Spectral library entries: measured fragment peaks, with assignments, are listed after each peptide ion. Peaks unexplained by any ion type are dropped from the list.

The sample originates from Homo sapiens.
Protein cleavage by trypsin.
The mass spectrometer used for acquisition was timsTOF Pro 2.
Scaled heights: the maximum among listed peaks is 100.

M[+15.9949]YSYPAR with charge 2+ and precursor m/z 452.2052
343.208 [35] <y3>
506.273 [30] <y4>
575.300 [14] <y5-H2O>
593.303 [100] <y5>
756.372 [22] <y6>
Reliability: 0.99